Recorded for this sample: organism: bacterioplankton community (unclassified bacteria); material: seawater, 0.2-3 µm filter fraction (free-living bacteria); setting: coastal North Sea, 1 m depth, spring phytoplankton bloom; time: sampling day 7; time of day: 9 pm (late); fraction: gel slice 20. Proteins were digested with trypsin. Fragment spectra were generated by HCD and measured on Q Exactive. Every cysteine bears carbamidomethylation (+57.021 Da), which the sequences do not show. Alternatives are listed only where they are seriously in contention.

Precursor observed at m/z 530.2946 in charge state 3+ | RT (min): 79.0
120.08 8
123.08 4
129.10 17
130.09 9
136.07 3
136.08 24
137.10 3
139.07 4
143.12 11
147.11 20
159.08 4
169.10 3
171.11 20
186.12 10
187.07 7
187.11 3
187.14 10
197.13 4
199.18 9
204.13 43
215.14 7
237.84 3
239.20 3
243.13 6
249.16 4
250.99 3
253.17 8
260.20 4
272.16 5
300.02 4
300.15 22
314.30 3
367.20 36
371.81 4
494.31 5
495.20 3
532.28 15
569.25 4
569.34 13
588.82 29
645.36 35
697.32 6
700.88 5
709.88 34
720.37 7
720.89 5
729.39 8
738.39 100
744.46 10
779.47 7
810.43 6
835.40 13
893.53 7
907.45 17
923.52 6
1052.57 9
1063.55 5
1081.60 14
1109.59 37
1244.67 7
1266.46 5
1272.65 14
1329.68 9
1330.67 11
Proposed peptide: LGELLRPLNSEYGK (99%)
Share of listed intensity explained: 65% | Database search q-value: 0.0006
Interpreted peaks: 129.10 -> y1-H2O; 130.09 -> y1-NH3; 136.08 -> Y immonium; 143.12 -> a2; 147.11 -> y1; 159.08 -> internal GE-CO; 171.11 -> b2; 186.12 -> y2-H2O; 187.07 -> internal GE; 187.11 -> y2-NH3; 204.13 -> y2; 215.14 -> internal EL-CO; 243.13 -> internal EL; 272.16 -> a3; 300.15 -> b3; 367.20 -> y3; 532.28 -> y9²⁺; 588.82 -> y10²⁺; 645.36 -> y11²⁺; 697.32 -> y6; 700.88 -> y12-H2O²⁺; 709.88 -> y12²⁺; 729.39 -> y13-H2O²⁺; 738.39 -> y13²⁺; 779.47 -> b7; 907.45 -> y8; 1063.55 -> y9